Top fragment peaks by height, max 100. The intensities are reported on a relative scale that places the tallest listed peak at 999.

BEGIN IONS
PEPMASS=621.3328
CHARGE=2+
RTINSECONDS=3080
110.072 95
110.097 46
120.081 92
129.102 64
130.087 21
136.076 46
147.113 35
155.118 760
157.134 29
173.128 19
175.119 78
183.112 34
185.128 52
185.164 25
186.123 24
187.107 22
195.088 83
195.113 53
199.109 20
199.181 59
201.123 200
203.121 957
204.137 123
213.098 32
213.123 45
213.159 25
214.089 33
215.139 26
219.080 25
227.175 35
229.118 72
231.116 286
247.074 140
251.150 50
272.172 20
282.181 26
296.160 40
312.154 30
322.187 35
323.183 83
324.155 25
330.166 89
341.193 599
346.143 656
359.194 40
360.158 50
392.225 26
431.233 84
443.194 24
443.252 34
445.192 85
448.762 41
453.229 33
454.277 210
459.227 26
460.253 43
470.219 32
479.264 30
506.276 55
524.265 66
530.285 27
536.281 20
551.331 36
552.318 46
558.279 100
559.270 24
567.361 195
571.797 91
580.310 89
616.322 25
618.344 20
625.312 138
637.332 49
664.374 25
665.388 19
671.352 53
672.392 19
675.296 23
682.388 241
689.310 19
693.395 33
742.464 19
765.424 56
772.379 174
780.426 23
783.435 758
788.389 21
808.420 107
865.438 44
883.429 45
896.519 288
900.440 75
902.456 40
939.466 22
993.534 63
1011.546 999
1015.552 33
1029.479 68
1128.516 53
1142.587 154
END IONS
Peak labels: 147.113 = y1 +K, 204.137 = y2 +G, 341.193 = y3 +H, 454.277 = y4 +I, 567.361 = y5 +I, 682.388 = y6 +D, 783.435 = y7 +T, 392.225 = y7^2+, 896.519 = y8 +I, 448.762 = y8^2+, 1011.546 = y9 +D, 506.276 = y9^2+, 1142.587 = y10 +M, 571.797 = y10^2+, 231.116 = b2 +VM, 346.143 = b3 +D, 459.227 = b4 +I, 675.296 = b6 +TD, 788.389 = b7 +I, 129.102 = y1-H2O, 130.087 = y1-NH3, 186.123 = y2-H2O, 187.107 = y2-NH3, 323.183 = y3-H2O, 664.374 = y6-H2O, 765.424 = y7-H2O, 993.534 = y9-H2O, 203.121 = a2, 431.233 = a4, 195.088 = internal-HG, 199.181 = internal-II-CO, 201.123 = internal-DI-CO, 215.139 = internal-IT, 219.080 = internal-MD-CO, 227.175 = internal-II, 229.118 = internal-DI, 247.074 = internal-MD, 251.150 = internal-IH, 312.154 = internal-DIT-H2O, 330.166 = internal-DIT, 360.158 = internal-MDI, 443.252 = internal-ITDI, 445.192 = internal-DITD, 479.264 = internal-DIIH, 110.072 = H immonium
Sequence: VMDITDIIHGK - almost certain
Elemental formula: C54H92N14O17S | Matched intensity: 70% | Protein's organism: Homo sapiens | Measured neutral mass: 1240.651 Da | Residues the ladder does not order: none

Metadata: The sample was obtained from Homo sapiens. Fragmentation: HCD.